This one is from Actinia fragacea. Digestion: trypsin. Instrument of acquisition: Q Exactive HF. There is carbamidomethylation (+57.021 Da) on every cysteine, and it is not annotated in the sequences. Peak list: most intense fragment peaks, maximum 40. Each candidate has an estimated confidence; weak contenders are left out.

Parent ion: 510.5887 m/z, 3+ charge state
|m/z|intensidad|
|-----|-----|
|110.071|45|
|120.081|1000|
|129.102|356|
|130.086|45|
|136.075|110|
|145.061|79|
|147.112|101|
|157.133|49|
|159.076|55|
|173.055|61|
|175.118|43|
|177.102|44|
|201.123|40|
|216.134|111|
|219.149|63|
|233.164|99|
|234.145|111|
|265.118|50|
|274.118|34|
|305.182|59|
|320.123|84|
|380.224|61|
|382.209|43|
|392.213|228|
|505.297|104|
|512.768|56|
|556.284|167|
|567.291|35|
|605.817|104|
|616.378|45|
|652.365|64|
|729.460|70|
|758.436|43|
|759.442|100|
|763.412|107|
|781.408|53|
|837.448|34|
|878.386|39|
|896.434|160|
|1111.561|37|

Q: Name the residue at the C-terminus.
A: K = lysine.

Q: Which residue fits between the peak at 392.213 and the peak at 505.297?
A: Between the peaks lies a gap of 113.084, matching leucine or isoleucine (L/I), for which the residue mass is 113.084.

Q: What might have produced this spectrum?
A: DGFVSKDEFLSASK (99%)

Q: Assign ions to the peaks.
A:
- 120.081: imm(F)
- 129.102: y1-H2O
- 392.213: y4
- 556.284: y10++
- 896.434: y8
- 216.134: y2-H2O
- 234.145: y2
- 605.817: y11++
- 505.297: y5
- 147.112: y1
- 320.123: b3
- 145.061: a2
- 652.365: y6
- 173.055: b2
- 305.182: y3
- 512.768: y9++
- 159.076: internal SA
- 781.408: y7
- 130.086: y1-NH3
- 201.123: internal LS
- 878.386: b8
- 1111.561: y10

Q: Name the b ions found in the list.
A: b2, b3 and b8.

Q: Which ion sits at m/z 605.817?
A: m/z: 605.817 | Ion: y11++ | Description: the last 11 residues (VSKDEFLSASK), charge 2+